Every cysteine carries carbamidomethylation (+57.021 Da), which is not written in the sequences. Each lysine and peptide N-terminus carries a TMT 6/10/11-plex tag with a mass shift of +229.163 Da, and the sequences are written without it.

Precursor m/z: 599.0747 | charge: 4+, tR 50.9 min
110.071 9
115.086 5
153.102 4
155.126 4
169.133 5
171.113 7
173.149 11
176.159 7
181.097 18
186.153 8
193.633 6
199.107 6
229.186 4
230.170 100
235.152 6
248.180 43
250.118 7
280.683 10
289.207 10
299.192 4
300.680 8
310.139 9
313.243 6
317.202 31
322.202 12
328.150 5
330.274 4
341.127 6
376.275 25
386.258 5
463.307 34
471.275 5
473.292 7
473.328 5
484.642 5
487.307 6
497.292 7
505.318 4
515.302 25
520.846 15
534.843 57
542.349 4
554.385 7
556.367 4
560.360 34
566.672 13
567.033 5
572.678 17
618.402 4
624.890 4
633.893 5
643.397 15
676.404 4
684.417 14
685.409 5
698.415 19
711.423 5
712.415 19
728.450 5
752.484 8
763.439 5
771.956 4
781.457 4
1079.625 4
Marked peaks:
376.28,y1 +K
463.31,y2 +S
560.36,y3 +P
280.68,y3(2+)
317.20,b1 +S
515.30,b3 +PT
711.42,b5 +PV
534.84,b6(2+) +K
633.89,b8(2+) +PT
698.42,b9(2+) +E
542.35,y3-18
643.40,y4-98
322.20,y4-98(2+)
497.29,b3-18
624.89,b8-18(2+)
289.21,a1
386.26,a2
487.31,a3
171.11,internal-PT-28
181.10,internal-PT-18
199.11,internal-PT
310.14,internal-PTE-18
328.15,internal-PTE
554.39,internal-PVK
556.37,internal-KPT
685.41,internal-KPTE
752.48,internal-PTPVK
230.17,cleaved tag
Best match: SPTPVKPTEPCT[Phospho]PSK, probability 99%
Mods: phosphorylation on T12; Calculated monoisotopic mass: 2392.2682 Da; Error: +0.6 ppm; Cleavages seen: 9 of 14; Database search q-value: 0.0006; From protein: BCL-6 corepressor-like protein 1 (BCORL1, Q5H9F3); Protein's organism: Homo sapiens; Order taken from the database: P2-T3, P4-V5, P7-T8, P10-T12

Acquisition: The material is from Homo sapiens. The digest was prepared with trypsin. MS/MS acquired on Q Exactive.